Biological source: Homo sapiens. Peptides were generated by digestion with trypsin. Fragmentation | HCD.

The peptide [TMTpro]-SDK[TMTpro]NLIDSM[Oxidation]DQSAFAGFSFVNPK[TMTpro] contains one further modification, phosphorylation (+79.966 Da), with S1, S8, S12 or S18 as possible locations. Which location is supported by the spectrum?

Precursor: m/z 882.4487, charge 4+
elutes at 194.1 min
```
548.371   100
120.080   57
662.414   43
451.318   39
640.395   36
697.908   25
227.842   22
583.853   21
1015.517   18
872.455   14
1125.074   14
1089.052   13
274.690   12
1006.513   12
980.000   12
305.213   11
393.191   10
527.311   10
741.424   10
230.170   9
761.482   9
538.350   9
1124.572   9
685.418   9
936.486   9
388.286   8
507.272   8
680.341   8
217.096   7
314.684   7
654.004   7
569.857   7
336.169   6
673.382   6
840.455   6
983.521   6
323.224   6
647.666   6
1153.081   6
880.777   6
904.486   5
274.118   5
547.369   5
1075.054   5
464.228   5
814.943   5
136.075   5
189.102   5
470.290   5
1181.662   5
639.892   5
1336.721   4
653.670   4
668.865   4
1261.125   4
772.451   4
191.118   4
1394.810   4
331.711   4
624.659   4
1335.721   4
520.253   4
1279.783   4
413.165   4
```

[TMTpro]-SDK[TMTpro]NLIDSM[Oxidation]DQSAFAGFS[Phospho]FVNPK[TMTpro], with S18 as the site. The evidence from b(12)(2+) at 980.000, b(13)(2+) at 1015.517 and b(14)(2+) at 1089.052 fits S18 and not S12. With the modification on S18 there is a fit to b(10)(2+) at 872.455, b(13)(2+) at 1015.517 and b(14)(2+) at 1089.052; with it on S8 there is not. For b(5)(2+) at 583.853, b(6)(2+) at 640.395 and b(7)(2+) at 697.908, S18 gives a match and placement on S1 gives none.

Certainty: confident
Fragment matches: 120.080 = imm(F) | 274.690 = y(2)(2+) | 305.213 = intact tag | 331.711 = y(3)(2+) | 451.318 = y(1) | 470.290 = b(3)(2+) | 507.272 = b(2) | 527.311 = b(4)(2+) | 548.371 = y(2) | 583.853 = b(5)(2+) | 640.395 = b(6)(2+) | 662.414 = y(3) | 697.908 = b(7)(2+) | 741.424 = b(8)(2+) | 761.482 = y(4) | 814.943 = b(9)(2+) | 872.455 = b(10)(2+) | 936.486 = b(11)(2+) | 980.000 = b(12)(2+) | 1006.513 = b(13)-18(2+) | 1015.517 = b(13)(2+) | 1089.052 = b(14)(2+) | 1124.572 = b(15)(2+) | 1125.074 = b(15)(2+)+i | 1153.081 = b(16)(2+) | 1181.662 = y(8)-98 | 1261.125 = b(18)-98(2+) | 1279.783 = b(6) | 1394.810 = b(7)